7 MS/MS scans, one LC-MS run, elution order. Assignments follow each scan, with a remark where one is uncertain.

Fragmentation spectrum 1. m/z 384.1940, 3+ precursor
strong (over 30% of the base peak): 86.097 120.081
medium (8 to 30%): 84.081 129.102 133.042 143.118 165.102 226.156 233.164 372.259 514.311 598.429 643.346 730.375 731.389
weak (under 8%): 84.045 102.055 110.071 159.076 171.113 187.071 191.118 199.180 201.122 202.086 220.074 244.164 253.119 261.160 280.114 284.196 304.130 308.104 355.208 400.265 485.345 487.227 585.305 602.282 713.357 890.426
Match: SAASSTASLGGGKG, low
Peak annotations: [(261.160, "y3+"), (159.076, "b2+"), (890.426, "b11+"), (730.375, "y9-NH3+"), (84.081, "imm(K-NH3)"), (86.097, "imm(L/I)")]

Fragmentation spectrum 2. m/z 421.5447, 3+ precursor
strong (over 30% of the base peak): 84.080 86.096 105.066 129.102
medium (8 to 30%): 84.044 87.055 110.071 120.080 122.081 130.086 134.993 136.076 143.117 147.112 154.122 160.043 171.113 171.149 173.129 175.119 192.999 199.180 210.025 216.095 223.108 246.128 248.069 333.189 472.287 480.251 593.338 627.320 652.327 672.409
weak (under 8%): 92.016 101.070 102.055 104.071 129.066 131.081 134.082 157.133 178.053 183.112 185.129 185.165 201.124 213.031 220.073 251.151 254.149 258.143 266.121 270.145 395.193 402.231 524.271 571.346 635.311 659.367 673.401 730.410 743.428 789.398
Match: SC(cam)LLHQFTEK, very high
Precursor mass error: -0.2 ppm; Explained intensity: 44%; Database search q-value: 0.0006
Peak annotations: [(147.112, "y1+"), (524.271, "y4+"), (652.327, "y5+"), (789.398, "y6+"), (395.193, "y6++"), (248.069, "b2+"), (129.102, "y1-H2O+"), (130.086, "y1-NH3+"), (258.143, "y2-H2O+"), (635.311, "y5-NH3+"), (220.073, "a2+"), (84.044, "imm(E-H2O)"), (84.080, "imm(K-NH3)"), (86.096, "imm(L/I)"), (101.070, "imm(Q)"), (102.055, "imm(E)"), (110.071, "imm(H)"), (120.080, "imm(F)")]

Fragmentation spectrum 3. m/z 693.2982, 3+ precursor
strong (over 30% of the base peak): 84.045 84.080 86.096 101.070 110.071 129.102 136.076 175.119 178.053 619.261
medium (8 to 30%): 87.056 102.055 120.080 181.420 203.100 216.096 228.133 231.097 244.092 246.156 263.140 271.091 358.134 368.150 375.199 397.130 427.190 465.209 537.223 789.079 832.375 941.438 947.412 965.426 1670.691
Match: TEDESLVENNDNVDEEAR, high
Precursor mass error: +0.4 ppm; Explained intensity: 49%; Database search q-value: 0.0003
Peak annotations: [(175.119, "y1+"), (246.156, "y2+"), (375.199, "y3+"), (619.261, "y5+"), (832.375, "y7+"), (947.412, "y8+"), (231.097, "b2+"), (203.100, "a2+"), (358.134, "int ENN"), (84.045, "imm(E-H2O)"), (86.096, "imm(L/I)"), (87.056, "imm(N)"), (102.055, "imm(E)")]

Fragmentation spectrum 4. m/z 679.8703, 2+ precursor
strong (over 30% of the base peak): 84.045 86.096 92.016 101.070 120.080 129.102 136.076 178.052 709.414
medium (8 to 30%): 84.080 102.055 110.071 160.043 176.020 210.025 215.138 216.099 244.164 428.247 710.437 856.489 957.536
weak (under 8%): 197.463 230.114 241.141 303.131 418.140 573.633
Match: VSSQTFPLAPSPK, high
Precursor mass error: +1.4 ppm; Explained intensity: 59%; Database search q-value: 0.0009
Peak annotations: [(244.164, "y2+"), (428.247, "y4+"), (709.414, "y7+"), (856.489, "y8+"), (957.536, "y9+"), (129.102, "y1-H2O+"), (84.045, "imm(Q-NH3)"), (84.080, "imm(K-NH3)"), (86.096, "imm(L/I)"), (101.070, "imm(Q)"), (120.080, "imm(F)")]

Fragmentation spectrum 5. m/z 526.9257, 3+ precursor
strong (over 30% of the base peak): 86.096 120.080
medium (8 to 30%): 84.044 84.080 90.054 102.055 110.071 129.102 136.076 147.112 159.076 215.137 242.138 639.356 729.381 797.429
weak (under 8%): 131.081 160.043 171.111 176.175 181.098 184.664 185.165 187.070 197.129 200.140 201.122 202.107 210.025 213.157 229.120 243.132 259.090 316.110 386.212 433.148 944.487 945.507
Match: unknown

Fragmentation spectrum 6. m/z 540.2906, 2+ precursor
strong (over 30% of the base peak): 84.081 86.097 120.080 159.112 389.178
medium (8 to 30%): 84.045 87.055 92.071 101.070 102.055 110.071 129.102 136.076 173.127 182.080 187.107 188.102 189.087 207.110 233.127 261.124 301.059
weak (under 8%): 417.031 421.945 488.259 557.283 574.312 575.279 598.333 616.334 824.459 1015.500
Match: no reliable match

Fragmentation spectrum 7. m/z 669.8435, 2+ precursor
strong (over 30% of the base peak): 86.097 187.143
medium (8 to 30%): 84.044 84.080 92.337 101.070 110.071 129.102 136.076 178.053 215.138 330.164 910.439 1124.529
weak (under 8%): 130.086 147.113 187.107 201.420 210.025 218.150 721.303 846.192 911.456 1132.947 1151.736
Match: TLDVDATYEIAK, high
Precursor mass error: +0.7 ppm; Explained intensity: 79%; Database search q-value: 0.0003
Peak annotations: [(147.113, "y1+"), (218.150, "y2+"), (910.439, "y8+"), (1124.529, "y10+"), (215.138, "b2+"), (330.164, "b3+"), (129.102, "y1-H2O+"), (130.086, "y1-NH3+"), (187.143, "a2+"), (84.044, "imm(E-H2O)"), (84.080, "imm(K-NH3)"), (86.097, "imm(L/I)"), (136.076, "imm(Y)")]

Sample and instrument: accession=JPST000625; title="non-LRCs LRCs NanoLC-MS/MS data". Sample origin: Mus musculus. FACS-sorted CD133+CD24– neural progenitor cells by H2B-GFP intensity; proteins digested and analysed by nanoLC-MS/MS on a Q Exactive, two injections per sample. Digestion protease: trypsin. The instrument was Q Exactive.